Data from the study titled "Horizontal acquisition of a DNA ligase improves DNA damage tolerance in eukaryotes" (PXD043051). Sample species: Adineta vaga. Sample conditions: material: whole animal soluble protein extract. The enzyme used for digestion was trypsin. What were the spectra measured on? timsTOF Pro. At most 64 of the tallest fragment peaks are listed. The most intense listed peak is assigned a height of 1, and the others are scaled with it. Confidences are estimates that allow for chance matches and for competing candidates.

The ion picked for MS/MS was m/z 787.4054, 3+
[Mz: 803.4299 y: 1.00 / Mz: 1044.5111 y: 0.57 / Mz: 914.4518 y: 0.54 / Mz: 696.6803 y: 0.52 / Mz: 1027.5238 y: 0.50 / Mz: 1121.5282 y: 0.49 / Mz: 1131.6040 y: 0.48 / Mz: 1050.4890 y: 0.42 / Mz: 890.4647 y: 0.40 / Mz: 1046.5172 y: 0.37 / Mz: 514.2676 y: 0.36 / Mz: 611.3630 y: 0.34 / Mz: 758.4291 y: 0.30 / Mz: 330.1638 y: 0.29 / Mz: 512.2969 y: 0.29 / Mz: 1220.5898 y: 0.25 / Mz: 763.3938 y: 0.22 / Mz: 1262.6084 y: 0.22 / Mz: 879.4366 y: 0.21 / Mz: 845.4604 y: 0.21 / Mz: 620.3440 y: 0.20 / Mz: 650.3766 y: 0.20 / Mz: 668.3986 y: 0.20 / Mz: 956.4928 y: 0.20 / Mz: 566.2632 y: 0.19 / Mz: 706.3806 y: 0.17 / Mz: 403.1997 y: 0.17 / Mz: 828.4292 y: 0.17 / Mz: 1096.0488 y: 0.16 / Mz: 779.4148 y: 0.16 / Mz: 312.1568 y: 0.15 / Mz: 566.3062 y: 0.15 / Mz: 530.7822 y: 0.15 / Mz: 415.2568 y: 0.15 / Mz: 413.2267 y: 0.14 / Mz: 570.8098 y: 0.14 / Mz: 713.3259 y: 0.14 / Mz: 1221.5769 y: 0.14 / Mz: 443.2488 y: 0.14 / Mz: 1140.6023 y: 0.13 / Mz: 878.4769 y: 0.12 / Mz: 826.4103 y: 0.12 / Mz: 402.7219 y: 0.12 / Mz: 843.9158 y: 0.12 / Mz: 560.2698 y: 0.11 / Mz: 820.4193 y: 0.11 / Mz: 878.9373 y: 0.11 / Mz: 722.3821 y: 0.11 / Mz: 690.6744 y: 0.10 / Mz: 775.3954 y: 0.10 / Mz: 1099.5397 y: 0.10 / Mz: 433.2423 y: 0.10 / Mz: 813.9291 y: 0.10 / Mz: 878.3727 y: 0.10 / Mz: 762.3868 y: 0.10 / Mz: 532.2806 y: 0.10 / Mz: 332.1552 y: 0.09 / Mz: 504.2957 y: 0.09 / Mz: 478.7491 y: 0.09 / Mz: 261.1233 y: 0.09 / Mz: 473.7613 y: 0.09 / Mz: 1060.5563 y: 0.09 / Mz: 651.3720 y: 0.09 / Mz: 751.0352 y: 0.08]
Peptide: LLVNDLC[+57.0215]QAIVAC[+57.0215]SPPTYTPK, very high, 99%
Modifications: carbamidomethylation on C7 and carbamidomethylation on C13; Molecular formula: C104H170N26O32S2; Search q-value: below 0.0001; Measured neutral mass: 2359.194 Da
Peak annotations: 803.4299 [y7]; 1027.5238 [b9]; 1121.5282 [y10]; 1050.4890 [y9]; 890.4647 [y8]; 1220.5898 [y11]; 650.3766 [b6-H2O]; 668.3986 [b6]; 956.4928 [b8]; 706.3806 [y6]; 828.4292 [b7]; 1140.6023 [b10]; 560.2698 [int(PPTYT)]; 651.3720 [b6-NH3]